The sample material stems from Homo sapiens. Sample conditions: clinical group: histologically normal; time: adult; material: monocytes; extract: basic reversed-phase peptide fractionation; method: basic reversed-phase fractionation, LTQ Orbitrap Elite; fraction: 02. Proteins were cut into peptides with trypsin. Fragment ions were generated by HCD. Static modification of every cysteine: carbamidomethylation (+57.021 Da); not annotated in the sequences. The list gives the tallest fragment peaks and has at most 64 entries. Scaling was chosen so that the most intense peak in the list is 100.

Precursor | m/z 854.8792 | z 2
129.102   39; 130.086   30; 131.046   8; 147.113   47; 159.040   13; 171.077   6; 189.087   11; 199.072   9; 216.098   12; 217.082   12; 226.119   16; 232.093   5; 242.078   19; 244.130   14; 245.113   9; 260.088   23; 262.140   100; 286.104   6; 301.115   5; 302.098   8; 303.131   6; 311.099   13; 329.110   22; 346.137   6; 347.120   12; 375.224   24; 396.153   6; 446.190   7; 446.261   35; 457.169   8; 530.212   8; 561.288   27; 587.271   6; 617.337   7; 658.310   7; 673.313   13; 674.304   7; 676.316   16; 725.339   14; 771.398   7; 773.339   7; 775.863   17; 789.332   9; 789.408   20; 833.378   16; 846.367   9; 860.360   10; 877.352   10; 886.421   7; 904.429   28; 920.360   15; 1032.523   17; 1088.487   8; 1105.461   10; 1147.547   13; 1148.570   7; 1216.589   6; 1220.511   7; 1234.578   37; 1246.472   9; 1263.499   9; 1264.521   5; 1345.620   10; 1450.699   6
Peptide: (+43.01)-DTSQSDKDLDDALDK - very high
Formula: C67H109N19O33
Monoisotopic mass: 1707.7435 Da
Precursor error: +0.2 ppm
Species: Homo sapiens
Marked peaks: y1 = 147.113; y2 = 262.140; y3 = 375.224; y4 = 446.261; y5 = 561.288; y6 = 676.316; y7 = 789.408; y8 = 904.429; y9 = 1032.523; y10 = 1147.547; y11 = 1234.578; y13++ = 725.339; y14++ = 775.863; b1 = 159.040; b2 = 260.088; b3 = 347.120; b8 = 920.360; b11 = 1263.499; y1-H2O = 129.102; y1-NH3 = 130.086; y2-H2O = 244.130; y2-NH3 = 245.113; y6-H2O = 658.310; y8-H2O = 886.421; y12-NH3 = 1345.620; y12-NH3++ = 673.313; b2-H2O = 242.078; b3-H2O = 329.110; b4-H2O = 457.169; b11-NH3 = 1246.472; a1 = 131.046; a2 = 232.093; p-NH3++ = 846.367; int. TS-H2O = 171.077; int. TS = 189.087; int. SQ = 216.098; int. DDA = 302.098; int. SQS = 303.131; int. SDKD = 446.190